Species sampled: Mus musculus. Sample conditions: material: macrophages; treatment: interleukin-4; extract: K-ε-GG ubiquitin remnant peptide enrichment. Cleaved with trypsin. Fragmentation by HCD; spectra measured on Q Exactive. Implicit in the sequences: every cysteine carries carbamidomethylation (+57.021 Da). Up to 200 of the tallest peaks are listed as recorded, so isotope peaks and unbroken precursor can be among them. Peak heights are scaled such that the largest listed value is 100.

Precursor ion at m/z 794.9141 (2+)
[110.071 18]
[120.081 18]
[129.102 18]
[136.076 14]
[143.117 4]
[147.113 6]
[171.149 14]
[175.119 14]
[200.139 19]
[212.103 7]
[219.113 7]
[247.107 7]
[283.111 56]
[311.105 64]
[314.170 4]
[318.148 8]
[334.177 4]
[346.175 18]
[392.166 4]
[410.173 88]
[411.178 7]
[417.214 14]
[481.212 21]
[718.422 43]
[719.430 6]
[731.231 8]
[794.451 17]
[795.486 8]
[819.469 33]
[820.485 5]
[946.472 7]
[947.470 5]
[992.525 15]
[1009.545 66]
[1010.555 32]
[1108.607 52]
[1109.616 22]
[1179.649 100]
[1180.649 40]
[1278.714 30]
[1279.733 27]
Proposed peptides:
1. M[+15.9949]YVAVW[+3.9949]TPYGILR (90%)
Chemical formula: C75H113N17O19S; Calculated mass: 1587.8119 Da; Bond coverage: 7 of 12; Protein: Coagulation factor XIII A chain (F13a1, Q8BH61); Position in protein: 160-172; Organism: Mus musculus; Stretches of unproven order: M1-Y2, P8-L12
Interpreted peaks:
136.076 imm(Y)
175.119 y1
247.107 b2-CH4SO
283.111 a2
311.105 b2
334.177 int. YVA
346.175 b3-CH4SO
392.166 b3-H2O
410.173 b3
411.178 b3 M+1
417.214 b4-CH4SO
481.212 b4
718.422 y6
719.430 y6 M+1
819.469 y7
992.525 y8-NH3
1009.545 y8
1010.555 y8 M+1
1108.607 y9
1109.616 y9 M+1
1179.649 y10
1180.649 y10 M+1
1278.714 y11